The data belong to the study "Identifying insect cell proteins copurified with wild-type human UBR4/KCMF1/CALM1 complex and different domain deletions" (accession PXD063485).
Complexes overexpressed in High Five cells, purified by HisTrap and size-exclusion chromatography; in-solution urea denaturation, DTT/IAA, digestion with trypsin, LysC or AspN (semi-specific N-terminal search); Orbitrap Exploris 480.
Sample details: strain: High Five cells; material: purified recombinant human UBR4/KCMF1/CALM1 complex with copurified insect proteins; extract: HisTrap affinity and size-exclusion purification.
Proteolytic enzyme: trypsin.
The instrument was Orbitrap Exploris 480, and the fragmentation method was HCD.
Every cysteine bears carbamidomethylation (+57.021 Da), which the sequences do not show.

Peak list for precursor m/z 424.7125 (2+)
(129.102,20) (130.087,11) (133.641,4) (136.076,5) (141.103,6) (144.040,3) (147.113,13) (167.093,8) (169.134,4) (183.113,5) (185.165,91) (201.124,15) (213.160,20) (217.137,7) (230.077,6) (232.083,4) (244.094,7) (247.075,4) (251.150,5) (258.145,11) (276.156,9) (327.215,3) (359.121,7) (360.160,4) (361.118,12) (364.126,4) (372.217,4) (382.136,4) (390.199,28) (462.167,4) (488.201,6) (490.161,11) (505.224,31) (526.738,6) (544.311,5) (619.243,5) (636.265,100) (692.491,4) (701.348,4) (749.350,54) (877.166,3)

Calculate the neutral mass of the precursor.
That works out to 847.410 Da: (m/z − 1.00728) × 2.

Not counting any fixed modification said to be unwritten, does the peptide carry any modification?
No.

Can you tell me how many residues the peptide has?
Residue count: 7.

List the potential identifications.
VLMDNEK [0.99]

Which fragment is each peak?
m/z 636.27: y5
m/z 185.17: a2
m/z 749.35: y6
m/z 505.22: y4
m/z 390.20: y3
m/z 213.16: b2
m/z 129.10: y1-H2O
m/z 147.11: y1
m/z 361.12: int. MDN
m/z 490.16: int. MDNE
m/z 130.09: y1-NH3
m/z 258.15: y2-H2O
m/z 276.16: y2
m/z 244.09: int. NE
m/z 359.12: int. DNE
m/z 488.20: y4-NH3
m/z 230.08: int. DN
m/z 619.24: y5-NH3
m/z 247.08: int. MD
m/z 360.16: int. LMD